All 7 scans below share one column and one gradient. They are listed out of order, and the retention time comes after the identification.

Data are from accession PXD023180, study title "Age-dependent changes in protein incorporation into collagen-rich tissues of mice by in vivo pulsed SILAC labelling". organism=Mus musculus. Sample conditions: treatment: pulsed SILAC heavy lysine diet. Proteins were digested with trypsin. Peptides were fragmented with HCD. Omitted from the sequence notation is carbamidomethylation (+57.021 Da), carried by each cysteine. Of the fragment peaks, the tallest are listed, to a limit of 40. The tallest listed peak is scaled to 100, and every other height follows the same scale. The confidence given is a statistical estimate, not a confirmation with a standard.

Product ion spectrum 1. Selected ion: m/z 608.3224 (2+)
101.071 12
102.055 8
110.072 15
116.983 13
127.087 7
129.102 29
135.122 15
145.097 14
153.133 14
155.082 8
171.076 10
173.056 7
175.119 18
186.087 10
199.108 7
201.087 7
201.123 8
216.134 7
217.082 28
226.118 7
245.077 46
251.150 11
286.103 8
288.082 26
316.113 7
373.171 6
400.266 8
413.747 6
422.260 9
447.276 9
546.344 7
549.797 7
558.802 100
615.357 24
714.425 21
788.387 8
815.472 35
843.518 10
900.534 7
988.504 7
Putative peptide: GDDLTVTNPKR
Est. probability: 0.99
Peaks accounted for:
173.06  b2
175.12  y1
288.08  b3
400.27  y3
615.36  y5
714.43  y6
815.47  y7
Retention time: 25.8 min

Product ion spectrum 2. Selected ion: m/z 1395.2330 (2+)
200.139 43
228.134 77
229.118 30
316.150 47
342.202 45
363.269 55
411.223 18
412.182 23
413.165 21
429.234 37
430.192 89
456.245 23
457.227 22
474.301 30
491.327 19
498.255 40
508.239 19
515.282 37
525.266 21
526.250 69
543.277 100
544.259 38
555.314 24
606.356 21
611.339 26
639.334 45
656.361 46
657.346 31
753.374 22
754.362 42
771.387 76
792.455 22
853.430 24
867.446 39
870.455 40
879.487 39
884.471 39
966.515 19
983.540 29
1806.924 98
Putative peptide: NLSDLIDLVPSLCEDLLSSVDQPLK(+6)
Est. probability: 0.99
Peaks accounted for:
200.14  a2
228.13  b2
229.12  int. DL
316.15  int. LSD
342.20  int. DLI
363.27  y3
412.18  b4-H2O
413.17  b4-NH3
429.23  int. LSDL
430.19  b4
457.23  int. DLID
474.30  y4-NH3
491.33  y4
515.28  a5
525.27  b5-H2O
526.25  b5-NH3
543.28  b5
606.36  y5
639.33  b6-NH3
656.36  b6
753.37  b7-H2O
754.36  b7-NH3
771.39  b7
792.46  y7
867.45  b8-NH3
879.49  y8
884.47  b8
966.52  b9-NH3
983.54  b9
1806.92  y16
Retention time: 78.9 min

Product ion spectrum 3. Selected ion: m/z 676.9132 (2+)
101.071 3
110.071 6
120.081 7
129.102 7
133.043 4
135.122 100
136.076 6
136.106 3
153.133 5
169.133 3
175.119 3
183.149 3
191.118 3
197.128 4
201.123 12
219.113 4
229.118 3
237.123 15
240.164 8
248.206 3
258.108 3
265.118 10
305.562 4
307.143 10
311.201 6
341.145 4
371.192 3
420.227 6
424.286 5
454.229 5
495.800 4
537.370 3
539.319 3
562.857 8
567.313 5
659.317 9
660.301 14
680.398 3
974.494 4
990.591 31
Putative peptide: DLK(+6)PENLLLASK(+6)
Est. probability: 0.99
Peaks accounted for:
135.12  y1-H2O
136.11  y1-NH3
153.13  y1
201.12  a2
229.12  b2
240.16  y2
311.20  y3
341.15  int. PEN
424.29  y4
454.23  int. PENL
495.80  y9^2+
537.37  y5
562.86  y10^2+
567.31  int. PENLL
680.40  int. PENLLL
990.59  y9
Retention time: 46.2 min

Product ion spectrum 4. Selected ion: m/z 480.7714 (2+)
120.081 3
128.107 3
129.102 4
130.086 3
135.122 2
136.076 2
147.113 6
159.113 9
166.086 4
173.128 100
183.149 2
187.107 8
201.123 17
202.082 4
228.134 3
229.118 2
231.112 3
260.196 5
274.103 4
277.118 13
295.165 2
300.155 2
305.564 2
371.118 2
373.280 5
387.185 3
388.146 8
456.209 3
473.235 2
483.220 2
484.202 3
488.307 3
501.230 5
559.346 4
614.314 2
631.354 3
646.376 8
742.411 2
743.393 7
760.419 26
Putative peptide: SLNSADLLK
Est. probability: 0.99
Peaks accounted for:
129.10  y1-H2O
130.09  y1-NH3
147.11  y1
173.13  a2
201.12  b2
202.08  int. NS
228.13  int. LN
229.12  int. DL
260.20  y2
274.10  int. SAD
300.16  int. ADL
373.28  y3
387.19  int. SADL
388.15  int. NSAD
456.21  b5-NH3
473.24  b5
488.31  y4
559.35  y5
646.38  y6
742.41  y7-H2O
743.39  y7-NH3
760.42  y7
Retention time: 38.8 min

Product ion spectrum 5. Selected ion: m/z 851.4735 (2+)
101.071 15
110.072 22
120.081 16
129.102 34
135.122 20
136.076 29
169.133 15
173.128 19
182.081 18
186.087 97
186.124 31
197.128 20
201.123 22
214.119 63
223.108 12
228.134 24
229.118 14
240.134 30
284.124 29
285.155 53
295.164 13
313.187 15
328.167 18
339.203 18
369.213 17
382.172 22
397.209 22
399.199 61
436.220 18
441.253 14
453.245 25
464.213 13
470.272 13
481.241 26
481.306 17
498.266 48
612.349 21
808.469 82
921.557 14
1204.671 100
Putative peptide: ANVNVPADIPVMLQSK(+6)
Est. probability: 0.90
Peaks accounted for:
101.07  Q immonium
135.12  y1-H2O
169.13  int. VP-CO
186.09  b2
186.12  int. NV-CO
197.13  int. VP
201.12  int. DI-CO
214.12  int. NV
229.12  int. DI
284.12  int. PAD
285.16  b3
313.19  int. VNV
328.17  int. PVM
382.17  b4-NH3
397.21  int. PADI
399.20  b4
441.25  int. IPVM
470.27  a5
481.24  b5-NH3
481.31  y4
498.27  b5
612.35  y5
808.47  y7
921.56  y8
1204.67  y11
Retention time: 53.7 min

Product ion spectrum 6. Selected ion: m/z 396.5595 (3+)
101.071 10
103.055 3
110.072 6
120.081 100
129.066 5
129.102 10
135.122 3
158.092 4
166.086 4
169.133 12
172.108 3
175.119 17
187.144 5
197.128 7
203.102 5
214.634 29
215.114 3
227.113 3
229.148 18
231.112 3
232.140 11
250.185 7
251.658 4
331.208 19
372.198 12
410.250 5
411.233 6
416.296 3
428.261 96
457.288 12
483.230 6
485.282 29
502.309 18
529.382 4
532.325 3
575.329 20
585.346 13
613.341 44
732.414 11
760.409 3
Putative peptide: SRAGLQFPVGR
Est. probability: 0.99
Peaks accounted for:
101.07  Q immonium
120.08  F immonium
129.07  int. AG
158.09  b3^2+
169.13  int. PV-CO
175.12  y1
197.13  int. PV
214.63  y4^2+
215.11  y2-NH3
227.11  b2-NH3
232.14  y2
331.21  y3
372.20  b4
410.25  y4-H2O
411.23  y4-NH3
428.26  y4
457.29  a5
485.28  b5
575.33  y5
585.35  a6
613.34  b6
732.41  a7
760.41  b7
Retention time: 34.6 min

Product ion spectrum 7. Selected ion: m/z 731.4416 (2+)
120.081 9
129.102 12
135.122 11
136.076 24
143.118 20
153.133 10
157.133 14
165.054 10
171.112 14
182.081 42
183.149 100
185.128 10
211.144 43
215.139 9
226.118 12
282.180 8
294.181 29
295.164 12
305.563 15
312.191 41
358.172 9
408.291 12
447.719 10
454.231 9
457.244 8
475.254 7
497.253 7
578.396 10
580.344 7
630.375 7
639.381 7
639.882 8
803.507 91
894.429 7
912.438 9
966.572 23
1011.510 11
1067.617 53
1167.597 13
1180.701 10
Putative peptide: LAPITYPQGLALAK(+6)
Est. probability: 0.99
Peaks accounted for:
135.12  y1-H2O
136.08  Y immonium
153.13  y1
157.13  a2
185.13  b2
282.18  b3
294.18  int. PIT-H2O
312.19  int. PIT
408.29  y4
475.25  int. PITY
578.40  y6
580.34  int. PQGLAL
630.38  y12-H2O^2+
639.38  y12^2+
639.88  y12^2+ isotope
803.51  y8
966.57  y9
1067.62  y10
1180.70  y11
Retention time: 51.2 min